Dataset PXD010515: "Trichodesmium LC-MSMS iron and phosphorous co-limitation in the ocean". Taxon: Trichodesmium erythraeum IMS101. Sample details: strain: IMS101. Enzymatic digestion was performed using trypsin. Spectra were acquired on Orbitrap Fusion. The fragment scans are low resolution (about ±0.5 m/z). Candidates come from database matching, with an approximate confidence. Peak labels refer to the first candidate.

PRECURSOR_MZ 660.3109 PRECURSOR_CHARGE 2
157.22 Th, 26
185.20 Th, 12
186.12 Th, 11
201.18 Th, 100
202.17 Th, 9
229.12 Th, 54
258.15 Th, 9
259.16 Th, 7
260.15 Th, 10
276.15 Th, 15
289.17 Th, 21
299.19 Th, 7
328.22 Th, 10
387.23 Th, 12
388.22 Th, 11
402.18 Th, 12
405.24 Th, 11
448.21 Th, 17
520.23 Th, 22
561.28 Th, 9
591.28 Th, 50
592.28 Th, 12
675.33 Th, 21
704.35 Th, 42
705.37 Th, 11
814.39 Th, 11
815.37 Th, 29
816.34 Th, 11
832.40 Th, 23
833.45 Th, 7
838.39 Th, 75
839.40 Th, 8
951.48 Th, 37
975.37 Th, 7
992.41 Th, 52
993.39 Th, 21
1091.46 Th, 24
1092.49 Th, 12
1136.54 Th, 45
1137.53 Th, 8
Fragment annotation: 276.15 = y2; 405.24 = y3; 520.23 = y4; 591.28 = y5; 704.35 = y6; 832.40 = y7; 992.41 = y8; 1091.46 = y9; 229.12 = b2; 328.22 = b3; 258.15 = y2-H2O; 387.23 = y3-H2O; 814.39 = y7-H2O; 815.37 = y7-NH3; 975.37 = y8-NH3; 201.18 = a2; 592.28 = y5 13C; 705.37 = y6 13C; 816.34 = y7-NH3 13C; 833.45 = y7 13C; 993.39 = y8 13C; 1092.49 = y9 13C
Matches:
* DIVC[Carbamidomethyl]QIADEEK 99%
Molecular formula: C54H90N14O22S
Intensity explained: 61%
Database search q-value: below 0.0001
Taxon: Trichodesmium erythraeum